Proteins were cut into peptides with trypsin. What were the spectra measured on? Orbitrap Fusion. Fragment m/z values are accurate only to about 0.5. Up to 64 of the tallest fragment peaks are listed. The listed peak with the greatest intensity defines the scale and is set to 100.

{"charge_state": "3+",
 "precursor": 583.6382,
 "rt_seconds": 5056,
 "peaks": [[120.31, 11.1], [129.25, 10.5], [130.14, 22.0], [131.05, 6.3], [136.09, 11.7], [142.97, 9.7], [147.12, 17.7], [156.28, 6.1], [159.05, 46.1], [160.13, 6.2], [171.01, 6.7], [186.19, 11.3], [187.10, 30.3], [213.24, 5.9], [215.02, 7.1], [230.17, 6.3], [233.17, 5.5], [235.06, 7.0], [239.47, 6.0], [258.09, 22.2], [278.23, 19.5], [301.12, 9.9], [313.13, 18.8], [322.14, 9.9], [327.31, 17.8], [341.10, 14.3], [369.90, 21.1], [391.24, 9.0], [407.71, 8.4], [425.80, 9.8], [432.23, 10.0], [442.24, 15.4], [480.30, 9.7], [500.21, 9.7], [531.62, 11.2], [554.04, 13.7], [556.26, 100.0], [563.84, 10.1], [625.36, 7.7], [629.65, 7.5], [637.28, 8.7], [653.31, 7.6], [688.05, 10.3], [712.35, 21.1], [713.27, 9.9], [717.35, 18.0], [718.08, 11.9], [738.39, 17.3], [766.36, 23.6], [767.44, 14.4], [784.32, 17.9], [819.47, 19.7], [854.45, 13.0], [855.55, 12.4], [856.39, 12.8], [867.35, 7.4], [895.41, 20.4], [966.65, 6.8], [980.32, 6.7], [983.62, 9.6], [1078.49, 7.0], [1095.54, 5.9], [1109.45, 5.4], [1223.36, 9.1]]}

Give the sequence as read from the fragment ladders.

Precursor at m/z 583.6382 and 3+, hence neutral mass 1747.893 Da.

Take water plus a proton (19.018) as the start and read the y series from the C-terminus:
y1 147.12: +128.10 = K/Q
y2 278.23: +131.11 = M
y3 391.24: +113.01 = L/I
y5 625.36: +234.12 = possibly A + Y, or F + S, or H + P, or M(+15.99) + S
y6 712.35: +86.99 = S
y8 854.45: +142.10 = a mass that would fit A + A
Last y -> MH+ (whole peptide): 894.45 = an unassigned stretch

Reading from the N-terminal end, the b series starts at a proton (1.007):
b? 442.24: +441.23 = an unassigned stretch
b? 556.26: +114.02 = a mass that would fit N, or G + G
b? 653.31: +97.05 = P
b? 766.36: +113.05 = L/I
b? 895.41: +129.05 = E
b? 966.65: +71.24 = A

Joining the ladders at b 966.65 and y 712.35: 70.91 = A

Partial sequence: [gap 441.23][gap 114.02]PLEAAS[gap 234.12]LM(K/Q). L stands for leucine or isoleucine, which have the same mass.

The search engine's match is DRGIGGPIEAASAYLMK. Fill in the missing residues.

DRGI accounts for the 441.23 gap (calc. 441.234).
GG accounts for the 114.02 gap (calc. 114.043).
AY accounts for the 234.12 gap (calc. 234.100).
The whole peptide comes to 1747.893 Da, against 1747.893 measured.

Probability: 0.99
Fragment ions: 130.14 -> y1-NH3; 136.09 -> imm. Y; 147.12 -> y1; 278.23 -> y2; 301.12 -> a3; 313.13 -> y5 2+; 327.31 -> b7 2+; 391.24 -> y3; 442.24 -> b4; 556.26 -> b6; 625.36 -> y5; 653.31 -> b7; 712.35 -> y6; 713.27 -> y6 13C; 766.36 -> b8; 767.44 -> b8 13C; 854.45 -> y8; 895.41 -> b9; 966.65 -> b10; 1078.49 -> y10-H2O